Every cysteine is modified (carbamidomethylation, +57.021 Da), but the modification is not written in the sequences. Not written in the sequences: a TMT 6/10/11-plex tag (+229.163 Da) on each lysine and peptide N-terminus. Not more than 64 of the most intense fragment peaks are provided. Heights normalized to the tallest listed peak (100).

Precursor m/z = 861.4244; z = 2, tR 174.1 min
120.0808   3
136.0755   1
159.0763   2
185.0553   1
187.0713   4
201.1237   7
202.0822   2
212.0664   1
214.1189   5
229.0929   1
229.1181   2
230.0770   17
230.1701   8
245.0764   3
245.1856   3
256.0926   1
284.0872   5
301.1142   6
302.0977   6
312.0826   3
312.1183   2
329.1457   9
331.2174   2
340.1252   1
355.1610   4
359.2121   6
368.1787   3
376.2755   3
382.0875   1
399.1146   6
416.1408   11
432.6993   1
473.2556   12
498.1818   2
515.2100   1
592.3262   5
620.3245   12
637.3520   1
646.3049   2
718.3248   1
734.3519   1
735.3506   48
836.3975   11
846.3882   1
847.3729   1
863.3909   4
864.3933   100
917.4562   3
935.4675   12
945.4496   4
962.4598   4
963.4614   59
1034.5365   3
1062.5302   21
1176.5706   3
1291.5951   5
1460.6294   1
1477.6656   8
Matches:
#1 ENFDEVVNDADII: 99%
Molecular formula: C72[13C]4H117N16[15N]O28
Monoisotopic mass: 1720.8359 Da
Error: -0.9 ppm
Protein: Protein disulfide-isomerase A4 (PDIA4, P13667)
Protein's organism: Homo sapiens
Order taken from the database: A10-D11
Fragment annotation:
ion	m/z
y(2)	245.1856
b(1)	359.2121
b(2)	473.2556
b(3)	620.3245
b(4)	735.3506
b(5)	864.3933
b(6)	963.4614
b(7)	1062.5302
b(8)	1176.5706
b(9)	1291.5951
b(11)	1477.6656
b(4)-NH3	718.3248
b(5)-H2O	846.3882
b(5)-NH3	847.3729
b(6)-H2O	945.4496
b(11)-NH3	1460.6294
a(1)	331.2174
a(3)	592.3262
a(5)	836.3975
a(6)	935.4675
a(7)	1034.5365
internal DA-CO	159.0763
internal DA	187.0713
internal EV-CO	201.1237
internal ND-CO	202.0822
internal VN	214.1189
internal EV	229.1181
internal ND	230.0770
internal DE	245.0764
internal NDA	301.1142
internal DAD	302.0977
internal VND	329.1457
internal NDAD	416.1408
immonium F	120.0808
whole tag	230.1701

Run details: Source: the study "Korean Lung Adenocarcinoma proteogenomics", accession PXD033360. Sample: Homo sapiens. The sample: material: lung tissue; clinical group: never-smoker lung adenocarcinoma without EGFR or ALK alteration; extract: tryptic peptides, high-pH reversed-phase fraction, global proteome; fraction: 23. Protease used: trypsin. Instrument: Q Exactive; fragmentation: HCD.